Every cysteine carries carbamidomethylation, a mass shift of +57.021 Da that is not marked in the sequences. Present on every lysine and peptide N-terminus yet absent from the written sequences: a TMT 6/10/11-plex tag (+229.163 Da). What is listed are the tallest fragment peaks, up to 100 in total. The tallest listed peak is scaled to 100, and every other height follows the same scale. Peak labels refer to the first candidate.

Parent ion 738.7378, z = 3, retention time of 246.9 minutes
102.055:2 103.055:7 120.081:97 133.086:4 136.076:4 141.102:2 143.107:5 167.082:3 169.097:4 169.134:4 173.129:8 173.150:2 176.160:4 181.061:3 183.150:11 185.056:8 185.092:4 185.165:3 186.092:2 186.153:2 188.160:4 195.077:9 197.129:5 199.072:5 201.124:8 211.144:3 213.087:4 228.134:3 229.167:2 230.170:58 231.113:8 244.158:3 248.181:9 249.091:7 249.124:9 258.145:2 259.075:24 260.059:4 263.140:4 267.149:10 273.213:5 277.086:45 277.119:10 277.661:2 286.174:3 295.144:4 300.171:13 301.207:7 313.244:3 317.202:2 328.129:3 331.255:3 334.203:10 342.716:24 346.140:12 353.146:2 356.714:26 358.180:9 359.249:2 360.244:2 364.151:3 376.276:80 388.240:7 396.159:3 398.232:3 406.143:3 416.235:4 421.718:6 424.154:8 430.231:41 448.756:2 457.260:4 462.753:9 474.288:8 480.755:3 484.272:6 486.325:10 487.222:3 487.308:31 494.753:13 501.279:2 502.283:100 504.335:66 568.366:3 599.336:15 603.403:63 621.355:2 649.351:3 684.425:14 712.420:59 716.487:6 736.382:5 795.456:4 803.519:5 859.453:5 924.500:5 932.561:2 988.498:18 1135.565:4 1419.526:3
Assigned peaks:
mz,ion
502.283,b3
120.081,immonium F
376.276,y1
504.335,y2
603.403,y3
712.420,b5
230.170,whole tag
277.086,internal-M[Oxidation]E
487.308,y2-NH3
259.075,internal-M[Oxidation]E-H2O
988.498,b7
599.336,b4
684.425,a5
346.140,internal-FES-H2O
183.150,internal-PI-CO
267.149,internal-FF-CO
486.325,y2-H2O
277.119,internal-EF
249.124,internal-EF-CO
358.180,internal-PIM[Oxidation]
173.129,internal-SL-CO
474.288,a3
424.154,internal-M[Oxidation]EF
201.124,internal-SL
301.207,b1
388.240,b2
249.091,internal-M[Oxidation]E-CO
716.487,y4
484.272,b3-H2O
924.500,b7-CH4SO
803.519,y5
859.453,b6
273.213,a1
295.144,internal-FF
795.456,b6-CH4SO
1135.565,b8
487.222,internal-PIM[Oxidation]E
244.158,y2-NH3²⁺
228.134,internal-VQ
211.144,internal-PI
406.143,internal-M[Oxidation]EF-H2O
364.151,internal-FES
932.561,y6
359.249,y1-NH3
360.244,a2
102.055,immonium E
Suggested sequence: ASNPIM[Oxidation]EFFESLVQK
Confidence: very strong, 99%
Mods: oxidation on M6; Elemental formula: C95[13C]8H162N20[15N]2O29S; Cleavages seen: 14 of 14; From protein: Uncharacterized protein (EHUX00137_LOCUS47253, A0A7S3U084); Measured neutral mass: 2213.192 Da; Stretches of unproven order: none

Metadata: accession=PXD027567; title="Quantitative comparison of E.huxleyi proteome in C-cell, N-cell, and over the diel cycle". Organism: Emiliania huxleyi. Proteolysis: trypsin. Instrument: Q Exactive HF; fragmentation: HCD.